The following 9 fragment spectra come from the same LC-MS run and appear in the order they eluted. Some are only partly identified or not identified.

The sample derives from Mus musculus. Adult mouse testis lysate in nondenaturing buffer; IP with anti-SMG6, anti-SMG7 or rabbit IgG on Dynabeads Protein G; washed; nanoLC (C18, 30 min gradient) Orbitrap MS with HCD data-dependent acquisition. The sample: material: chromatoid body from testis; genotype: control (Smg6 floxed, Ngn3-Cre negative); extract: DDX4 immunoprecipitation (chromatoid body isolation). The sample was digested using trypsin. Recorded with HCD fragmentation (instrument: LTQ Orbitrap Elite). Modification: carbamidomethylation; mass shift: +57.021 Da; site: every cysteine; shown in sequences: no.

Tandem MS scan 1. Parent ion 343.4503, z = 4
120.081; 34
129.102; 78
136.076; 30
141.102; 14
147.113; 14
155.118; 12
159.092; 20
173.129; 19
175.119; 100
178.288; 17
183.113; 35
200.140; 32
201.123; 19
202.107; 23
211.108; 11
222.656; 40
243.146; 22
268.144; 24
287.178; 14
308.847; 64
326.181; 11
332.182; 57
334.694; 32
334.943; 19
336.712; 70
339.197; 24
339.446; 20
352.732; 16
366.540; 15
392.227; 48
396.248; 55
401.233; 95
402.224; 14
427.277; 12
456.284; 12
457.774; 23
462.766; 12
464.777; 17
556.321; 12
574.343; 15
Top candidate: QKWHSLFLRR
Confidence in the match: 0.95
Alternative assignments: none close
Molecular formula: C64H99N21O13; Theoretical neutral mass: 1369.7731 Da; Mass error: -0.7 ppm; Protein: 3'-5' RNA helicase YTHDC2 (Ythdc2, B2RR83); Residues: 1143-1152; Protein's organism: Mus musculus; Stretches of unproven order: Q1-W3, L6-F7, L8-R9
Assigned peaks: 175.12 (y1), 222.66 (y3 2+), 352.73 (y5 2+), 396.25 (y6 2+), 464.78 (y7 2+), 427.28 (y3-NH3), 574.34 (y4-NH3), 120.08 (b2-H2O 2+), 339.20 (precursor-NH3 4+), 159.09 (W immonium), 339.45 (precursor-NH3 4+ isotope)

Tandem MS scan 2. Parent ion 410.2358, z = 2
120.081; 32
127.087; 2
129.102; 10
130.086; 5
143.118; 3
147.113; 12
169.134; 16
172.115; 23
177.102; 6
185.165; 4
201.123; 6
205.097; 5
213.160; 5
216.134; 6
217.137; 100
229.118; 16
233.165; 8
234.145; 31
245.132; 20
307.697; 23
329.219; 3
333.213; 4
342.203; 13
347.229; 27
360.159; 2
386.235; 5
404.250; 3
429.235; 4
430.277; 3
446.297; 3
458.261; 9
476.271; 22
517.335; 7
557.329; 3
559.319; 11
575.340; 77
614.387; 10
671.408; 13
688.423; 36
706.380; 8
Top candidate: MLVELSK
Confidence in the match: 0.65
Alternative assignments: LMVELSK (0.30)
Another sequence also explains some of the peaks.
Assigned peaks, taking the likeliest candidate: 147.11 (y1), 234.15 (y2), 347.23 (y3), 476.27 (y4), 575.34 (y5), 688.42 (y6), 245.13 (b2), 129.10 (y1-H2O), 130.09 (y1-NH3), 216.13 (y2-H2O), 329.22 (y3-H2O), 458.26 (y4-H2O), 557.33 (y5-H2O), 217.14 (a2), 185.17 (int(LV-CO)), 201.12 (int(LS)), 213.16 (int(LV)), 229.12 (int(VE)), 342.20 (int(LVE)), 429.24 (int(VELS))

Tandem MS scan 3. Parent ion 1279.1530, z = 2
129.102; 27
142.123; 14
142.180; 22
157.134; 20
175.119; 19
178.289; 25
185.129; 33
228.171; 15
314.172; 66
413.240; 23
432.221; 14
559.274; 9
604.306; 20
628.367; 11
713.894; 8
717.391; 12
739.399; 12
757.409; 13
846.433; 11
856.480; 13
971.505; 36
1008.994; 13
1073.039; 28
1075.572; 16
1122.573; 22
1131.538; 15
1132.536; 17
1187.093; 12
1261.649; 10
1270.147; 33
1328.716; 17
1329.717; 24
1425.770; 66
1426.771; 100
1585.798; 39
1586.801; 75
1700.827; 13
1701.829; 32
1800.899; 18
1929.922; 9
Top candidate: AIEVKSEVDCPPGVTKEITAGAER at M+1
Confidence in the match: 0.90
Alternative assignments: none close
Molecular formula: C108H182N30O39S; Theoretical neutral mass: 2555.2901 Da; Stretches of unproven order: A1-I2, K5-S6, P12-V14, T15-K16, T19-A20, G21-E23
Assigned peaks: 175.12 (y1), 432.22 (y4), 604.31 (y6), 717.39 (y7), 846.43 (y8), 1075.57 (y10), 1328.72 (y13), 1425.77 (y14), 1585.80 (y15), 1700.83 (y16), 185.13 (b2), 314.17 (b3), 413.24 (b4), 628.37 (b6), 757.41 (b7), 856.48 (b8), 971.51 (b9), 1131.54 (b10), 739.40 (b7-H2O), 157.13 (a2), 1270.15 (precursor-NH3 2+), 228.17 (int(VK)), 1132.54 (b10 isotope), 1329.72 (y13 isotope), 1426.77 (y14 isotope), 1586.80 (y15 isotope), 1701.83 (y16 isotope)

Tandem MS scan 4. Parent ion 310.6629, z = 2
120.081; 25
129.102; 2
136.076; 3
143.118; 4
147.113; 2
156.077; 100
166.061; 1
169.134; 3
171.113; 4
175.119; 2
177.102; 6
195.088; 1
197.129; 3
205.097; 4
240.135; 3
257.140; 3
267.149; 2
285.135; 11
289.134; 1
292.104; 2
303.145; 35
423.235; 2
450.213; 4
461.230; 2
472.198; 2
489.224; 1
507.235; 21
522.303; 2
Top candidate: unidentified

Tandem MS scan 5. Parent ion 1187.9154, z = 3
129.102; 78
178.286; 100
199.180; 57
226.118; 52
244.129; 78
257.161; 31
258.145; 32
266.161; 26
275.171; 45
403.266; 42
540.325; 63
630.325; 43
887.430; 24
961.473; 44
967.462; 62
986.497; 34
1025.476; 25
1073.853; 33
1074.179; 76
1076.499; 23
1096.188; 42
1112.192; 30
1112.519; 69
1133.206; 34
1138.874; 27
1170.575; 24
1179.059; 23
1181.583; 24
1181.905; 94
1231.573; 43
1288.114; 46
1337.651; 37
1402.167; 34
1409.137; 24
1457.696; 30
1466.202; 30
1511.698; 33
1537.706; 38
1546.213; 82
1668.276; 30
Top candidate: unknown

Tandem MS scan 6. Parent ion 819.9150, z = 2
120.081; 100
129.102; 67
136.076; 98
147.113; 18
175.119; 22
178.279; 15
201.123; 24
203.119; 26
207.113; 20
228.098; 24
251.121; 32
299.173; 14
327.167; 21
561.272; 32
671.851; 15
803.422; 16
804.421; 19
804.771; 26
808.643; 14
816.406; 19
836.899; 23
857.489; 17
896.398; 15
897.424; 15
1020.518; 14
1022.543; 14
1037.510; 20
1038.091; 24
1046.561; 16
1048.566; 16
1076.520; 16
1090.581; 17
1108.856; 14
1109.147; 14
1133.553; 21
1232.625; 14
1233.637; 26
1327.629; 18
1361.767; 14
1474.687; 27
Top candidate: no peptide assigned

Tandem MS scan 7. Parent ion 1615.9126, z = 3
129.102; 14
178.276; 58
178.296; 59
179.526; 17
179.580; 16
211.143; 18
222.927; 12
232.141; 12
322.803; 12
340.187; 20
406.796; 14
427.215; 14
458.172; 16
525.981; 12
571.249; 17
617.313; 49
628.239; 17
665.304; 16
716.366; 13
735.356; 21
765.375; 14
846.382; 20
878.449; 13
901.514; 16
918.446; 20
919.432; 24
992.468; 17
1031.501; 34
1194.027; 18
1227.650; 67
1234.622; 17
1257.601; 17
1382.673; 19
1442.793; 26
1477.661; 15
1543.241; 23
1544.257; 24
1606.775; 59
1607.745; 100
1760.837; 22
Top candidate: not identified

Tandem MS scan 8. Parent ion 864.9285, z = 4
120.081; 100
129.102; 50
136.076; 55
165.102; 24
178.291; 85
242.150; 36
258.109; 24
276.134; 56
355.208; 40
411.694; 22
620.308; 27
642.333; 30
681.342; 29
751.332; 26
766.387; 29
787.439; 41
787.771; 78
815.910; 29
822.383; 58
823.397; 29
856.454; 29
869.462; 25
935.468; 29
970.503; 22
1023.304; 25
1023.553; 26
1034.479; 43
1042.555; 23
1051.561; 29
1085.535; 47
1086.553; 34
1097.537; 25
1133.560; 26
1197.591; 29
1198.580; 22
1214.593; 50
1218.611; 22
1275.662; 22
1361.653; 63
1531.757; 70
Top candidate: none found

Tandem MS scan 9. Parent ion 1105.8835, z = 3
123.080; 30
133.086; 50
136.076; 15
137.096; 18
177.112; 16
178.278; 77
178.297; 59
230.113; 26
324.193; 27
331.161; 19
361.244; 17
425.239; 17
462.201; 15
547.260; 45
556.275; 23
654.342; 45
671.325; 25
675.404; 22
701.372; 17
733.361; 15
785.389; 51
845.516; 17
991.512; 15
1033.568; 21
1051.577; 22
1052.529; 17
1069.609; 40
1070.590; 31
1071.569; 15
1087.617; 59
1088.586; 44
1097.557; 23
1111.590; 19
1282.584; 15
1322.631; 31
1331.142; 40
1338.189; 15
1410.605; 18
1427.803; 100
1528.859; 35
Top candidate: no peptide assigned